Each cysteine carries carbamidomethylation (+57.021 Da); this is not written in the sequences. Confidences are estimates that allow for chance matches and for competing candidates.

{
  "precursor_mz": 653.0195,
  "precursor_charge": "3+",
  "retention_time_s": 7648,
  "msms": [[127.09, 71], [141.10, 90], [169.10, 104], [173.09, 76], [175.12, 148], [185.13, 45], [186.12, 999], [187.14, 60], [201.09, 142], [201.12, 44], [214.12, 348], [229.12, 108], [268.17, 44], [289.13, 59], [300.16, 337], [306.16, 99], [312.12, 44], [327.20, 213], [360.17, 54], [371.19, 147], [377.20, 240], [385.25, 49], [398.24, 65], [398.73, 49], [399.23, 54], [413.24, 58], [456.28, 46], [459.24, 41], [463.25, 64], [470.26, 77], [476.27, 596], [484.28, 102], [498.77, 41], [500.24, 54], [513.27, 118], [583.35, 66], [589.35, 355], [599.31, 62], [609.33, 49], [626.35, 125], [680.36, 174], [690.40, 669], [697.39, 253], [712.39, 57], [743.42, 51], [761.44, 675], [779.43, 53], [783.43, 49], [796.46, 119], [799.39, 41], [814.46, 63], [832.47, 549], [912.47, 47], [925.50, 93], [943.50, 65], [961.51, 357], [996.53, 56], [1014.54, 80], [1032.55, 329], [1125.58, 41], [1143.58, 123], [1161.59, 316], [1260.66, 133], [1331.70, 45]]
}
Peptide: NVLADLAVEAEAATIVAMR, probability 99%
Mods: none
Molecular formula: C84H145N23O28S
Calculated mass: 1956.0350 Da
Precursor error: +0.8 ppm
Matched intensity: 88%
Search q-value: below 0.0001
Species: Mycobacterium tuberculosis
Fragment annotation: 186.12 [a2] | 761.44 [y7] | 690.40 [y6] | 476.27 [y4] | 832.47 [y8] | 961.51 [y9] | 589.35 [y5] | 214.12 [b2] | 300.16 [int(LAD)] | 1032.55 [y10] | 1161.59 [y11] | 697.39 [b7] | 377.20 [y3] | 327.20 [b3] | 680.36 [b7-NH3] | 175.12 [y1] | 371.19 [int(ADLA)] | 201.09 [int(EA)] | 1260.66 [y12] | 626.35 [b6] | 1143.58 [y11-H2O] | 796.46 [b8] | 513.27 [b5] | 229.12 [int(DL)] | 306.16 [y2] | 925.50 [b9] | 1014.54 [y10-H2O] | 173.09 [int(AT)] | 398.24 [b4] | 943.50 [y9-H2O] | 814.46 [y8-H2O] | 289.13 [y2-NH3] | 413.24 [int(LADL)] | 996.53 [b10] | 360.17 [y3-NH3] | 779.43 [b8-NH3] | 743.42 [y7-H2O] | 609.33 [b6-NH3] | 385.25 [int(ATIV)] | 1331.70 [y13] | 185.13 [int(LA)] | 201.12 [int(DL-CO)] | 459.24 [y4-NH3] | 1125.58 [b11]

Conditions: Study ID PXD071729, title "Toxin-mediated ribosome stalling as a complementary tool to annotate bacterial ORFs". The sample was taken from Mycobacterium tuberculosis H37Rv. Digest: trypsin. MS instrument: Orbitrap Eclipse.